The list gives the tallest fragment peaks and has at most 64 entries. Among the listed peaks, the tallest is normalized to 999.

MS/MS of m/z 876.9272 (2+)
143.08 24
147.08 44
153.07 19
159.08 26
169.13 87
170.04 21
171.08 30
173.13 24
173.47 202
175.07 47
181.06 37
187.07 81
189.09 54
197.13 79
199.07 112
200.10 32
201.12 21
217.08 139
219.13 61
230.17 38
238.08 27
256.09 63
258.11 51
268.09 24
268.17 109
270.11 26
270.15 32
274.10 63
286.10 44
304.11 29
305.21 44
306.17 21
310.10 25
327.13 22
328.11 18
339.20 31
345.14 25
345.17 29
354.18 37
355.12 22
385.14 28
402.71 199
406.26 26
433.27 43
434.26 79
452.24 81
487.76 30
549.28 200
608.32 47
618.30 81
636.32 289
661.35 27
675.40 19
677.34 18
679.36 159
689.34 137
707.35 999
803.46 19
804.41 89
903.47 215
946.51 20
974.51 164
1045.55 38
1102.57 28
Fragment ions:
- 219.13: y2
- 306.17: y3
- 434.26: b1
- 549.28: b2
- 636.32: b3
- 707.35: b4
- 804.41: b5
- 903.47: b6
- 974.51: b7
- 1045.55: b8
- 1102.57: b9
- 201.12: y2-H2O
- 618.30: b3-H2O
- 689.34: b4-H2O
- 406.26: a1
- 608.32: a3
- 679.36: a4
- 946.51: a7
- 143.08: int AA
- 147.08: int SS-CO
- 159.08: int SA
- 169.13: int PV-CO
- 175.07: int SS
- 187.07: int GE
- 189.09: int ES-CO
- 197.13: int PV
- 199.07: int ES-H2O
- 200.10: int AAG
- 217.08: int ES
- 256.09: int DSA-H2O
- 258.11: int AGE
- 268.17: int APV
- 274.10: int DSA
- 286.10: int SES-H2O
- 304.11: int SES
- 339.20: int APVA
- 345.14: int AGES
- 305.21: cleaved tag
Interpretation: (itraq8)-EDSAPVAAGESESSL (99%)
Modified residues: an iTRAQ 8-plex tag on the N-terminus
Molecular formula: C65[13C]7H117N18[15N]O31
Calculated mass: 1751.8368 Da
Error: +1.7 ppm
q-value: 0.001
Neutral mass: 1751.840 Da
Order not fixed by the main ion series: E10-E12, S14-L15

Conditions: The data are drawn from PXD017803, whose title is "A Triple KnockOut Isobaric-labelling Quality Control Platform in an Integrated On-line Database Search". Species sampled: Saccharomyces cerevisiae. The enzyme used for digestion was trypsin. Fragmentation method: HCD.